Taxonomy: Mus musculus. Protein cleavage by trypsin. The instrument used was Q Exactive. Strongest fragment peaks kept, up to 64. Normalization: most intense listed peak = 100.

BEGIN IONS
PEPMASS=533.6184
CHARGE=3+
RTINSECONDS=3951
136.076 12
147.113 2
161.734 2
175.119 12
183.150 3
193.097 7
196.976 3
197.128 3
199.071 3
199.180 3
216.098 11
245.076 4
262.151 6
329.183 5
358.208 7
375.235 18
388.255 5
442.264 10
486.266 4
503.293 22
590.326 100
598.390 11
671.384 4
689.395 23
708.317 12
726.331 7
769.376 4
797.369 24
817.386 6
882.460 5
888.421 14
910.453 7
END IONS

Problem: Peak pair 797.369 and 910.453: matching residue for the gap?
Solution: Peak-to-peak difference 113.084; matches leucine or isoleucine (L/I), residue mass 113.084.

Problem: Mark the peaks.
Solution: 175.119 = y1, 197.128 = a2, 216.098 = SQ internal, 245.076 = DE internal, 262.151 = y2, 329.183 = KEA internal, 358.208 = y3-NH3, 375.235 = y3, 442.264 = KEAL internal, 486.266 = y4-NH3, 503.293 = y4, 590.326 = y5, 671.384 = y6-H2O, 689.395 = y6, 708.317 = b6-H2O, 726.331 = b6, 769.376 = a7, 797.369 = b7, 882.460 = a8, 910.453 = b8

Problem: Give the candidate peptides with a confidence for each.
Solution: [Gln->pyro-Glu]-QLDEKEALVSQLSR
ID confidence: 99%
Probably co-isolated: GYDLRPDAIPIVAAK [z=3] - 147.113 = y1, 388.255 = y4, 598.390 = y6, 817.386 = b7, 888.421 = b8